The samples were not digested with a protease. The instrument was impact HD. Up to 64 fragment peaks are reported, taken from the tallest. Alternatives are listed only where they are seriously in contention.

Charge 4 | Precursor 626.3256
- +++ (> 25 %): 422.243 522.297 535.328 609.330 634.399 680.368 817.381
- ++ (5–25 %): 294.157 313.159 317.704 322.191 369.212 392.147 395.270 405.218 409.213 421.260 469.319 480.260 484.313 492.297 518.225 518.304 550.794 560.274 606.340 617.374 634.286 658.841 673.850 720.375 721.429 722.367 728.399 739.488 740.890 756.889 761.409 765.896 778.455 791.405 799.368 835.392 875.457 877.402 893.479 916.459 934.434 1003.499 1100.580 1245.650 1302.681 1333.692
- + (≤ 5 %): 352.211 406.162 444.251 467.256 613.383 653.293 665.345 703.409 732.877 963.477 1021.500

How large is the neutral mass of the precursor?
Using (m/z − 1.00728) × 4, the mass is 2501.273 Da.

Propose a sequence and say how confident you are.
{"IHAVANNQDKLEFEDGSVLKQF": "near certain"}

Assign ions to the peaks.
  422.243 y3
  535.328 y4
  634.399 y5
  317.704 y5²⁺
  721.429 y6
  778.455 y7
  893.479 y8
  322.191 b3
  421.260 b4
  492.297 b5
  606.340 b6
  720.375 b7
  963.477 b9
  1333.692 b12
  740.890 b13²⁺
  405.218 y3-NH3
  518.304 y4-NH3
  617.374 y5-NH3
  703.409 y6-H2O
  352.211 y6-H2O²⁺
  875.457 y8-H2O
  761.409 y13-H2O²⁺
  658.841 b12-NH3²⁺
  392.147 int(FED)
  406.162 int(EFE)
  469.319 int(VLKQ)

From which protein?
Ubiquitin carboxyl-terminal hydrolase (Cadr_000002128, A0A5N4EGQ9), residues 96 to 117.

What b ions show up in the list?
b3, b4, b5, b6, b7, b9, b12 and b13.

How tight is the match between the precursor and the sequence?
From the calculated m/z, 626.3210, an error of +7.3 ppm follows.